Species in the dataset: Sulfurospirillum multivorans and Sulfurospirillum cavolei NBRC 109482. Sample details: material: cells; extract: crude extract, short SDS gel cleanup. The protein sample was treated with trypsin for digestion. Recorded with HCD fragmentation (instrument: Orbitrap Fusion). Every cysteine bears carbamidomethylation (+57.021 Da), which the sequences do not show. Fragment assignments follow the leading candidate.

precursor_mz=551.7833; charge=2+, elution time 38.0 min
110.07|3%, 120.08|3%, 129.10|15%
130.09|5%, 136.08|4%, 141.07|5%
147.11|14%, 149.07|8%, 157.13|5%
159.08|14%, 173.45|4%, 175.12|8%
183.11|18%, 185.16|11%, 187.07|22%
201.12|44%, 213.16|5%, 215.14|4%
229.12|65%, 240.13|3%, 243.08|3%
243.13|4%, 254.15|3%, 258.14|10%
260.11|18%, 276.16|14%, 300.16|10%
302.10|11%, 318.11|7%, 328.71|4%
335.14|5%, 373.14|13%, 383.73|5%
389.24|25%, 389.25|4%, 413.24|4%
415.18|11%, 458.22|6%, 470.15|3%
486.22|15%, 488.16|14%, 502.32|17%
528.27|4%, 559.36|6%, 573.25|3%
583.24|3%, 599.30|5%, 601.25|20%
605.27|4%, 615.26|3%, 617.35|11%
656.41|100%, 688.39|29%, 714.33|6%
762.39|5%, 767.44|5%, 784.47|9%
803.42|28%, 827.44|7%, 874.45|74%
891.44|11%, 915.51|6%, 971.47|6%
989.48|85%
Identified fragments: 129.10: y(1)-H2O, 130.09: y(1)-NH3, 147.11: y(1), 201.12: a(2), 215.14: internal IE-CO, 229.12: b(2), 243.13: internal IE, 258.14: y(2)-H2O, 276.16: y(2), 300.16: b(3), 302.10: internal DAD, 373.14: internal DADA, 389.24: y(3), 413.24: internal ADII, 415.18: b(4), 458.22: a(5), 486.22: b(5), 502.32: y(4), 573.25: a(6), 583.24: b(6)-H2O, 601.25: b(6), 617.35: y(5), 688.39: y(6), 714.33: b(7), 803.42: y(7), 874.45: y(8), 971.47: y(9)-H2O, 989.48: y(9)
Candidate: IDADADIIEK
Reliability: high
PTMs: none; Elemental formula: C47H79N11O19; Calculated mass: 1101.5554 Da; Cleavages seen: 9 of 9; Neutral mass: 1101.552 Da
Looks chimeric with: GEMQPGITLR [z=2] - 175.12: y(1), 187.07: b(2), 318.11: b(3), 389.25: y(3), 559.36: y(5), 656.41: y(6), 784.47: y(7), 915.51: y(8)